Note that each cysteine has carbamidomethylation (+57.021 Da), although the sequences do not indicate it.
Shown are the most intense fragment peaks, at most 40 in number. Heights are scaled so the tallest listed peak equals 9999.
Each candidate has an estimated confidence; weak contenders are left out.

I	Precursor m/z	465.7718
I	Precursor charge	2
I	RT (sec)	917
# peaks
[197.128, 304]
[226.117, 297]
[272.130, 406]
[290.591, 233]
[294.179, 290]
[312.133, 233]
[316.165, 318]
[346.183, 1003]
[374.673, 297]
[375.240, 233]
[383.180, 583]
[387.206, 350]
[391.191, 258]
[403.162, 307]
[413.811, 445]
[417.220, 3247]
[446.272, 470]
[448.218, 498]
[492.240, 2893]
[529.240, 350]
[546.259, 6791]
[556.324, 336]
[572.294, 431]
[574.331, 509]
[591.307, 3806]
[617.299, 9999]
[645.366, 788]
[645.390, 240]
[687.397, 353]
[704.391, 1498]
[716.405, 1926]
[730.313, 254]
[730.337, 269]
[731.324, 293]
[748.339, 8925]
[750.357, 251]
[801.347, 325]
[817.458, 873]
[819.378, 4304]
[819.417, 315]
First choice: LTAAQATVR
Chance of being right: 90%
Theoretical neutral mass: 929.5294 Da
Explained intensity: 10%
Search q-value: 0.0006
Protein match: Myo-inositol catabolism protein IolD (iolD, A0A0H3C735)
Residues: 6-14
Taxon: Caulobacter vibrioides
Labelled peaks:
375.240  y3
446.272  y4
574.331  y5
645.366  y6
716.405  y7
817.458  y8
556.324  y5-H2O
197.128  b2-H2O
Looks chimeric with: LAMAEAGNR, charge 2, m/z 466.74; its peaks: y3 346.183, b4 387.206, y4 417.220, y5 546.259, y6 617.299, y7 748.339, y8 819.378

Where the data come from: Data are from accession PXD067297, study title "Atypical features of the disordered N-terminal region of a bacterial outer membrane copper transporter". The material is from Caulobacter vibrioides NA1000. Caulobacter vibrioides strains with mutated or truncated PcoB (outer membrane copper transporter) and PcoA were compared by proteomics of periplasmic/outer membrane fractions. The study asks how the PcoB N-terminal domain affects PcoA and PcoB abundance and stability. The sample: strain: NA1000; medium: PYE. Digestion enzyme: trypsin. Tandem mass spectra were obtained on timsTOF Pro.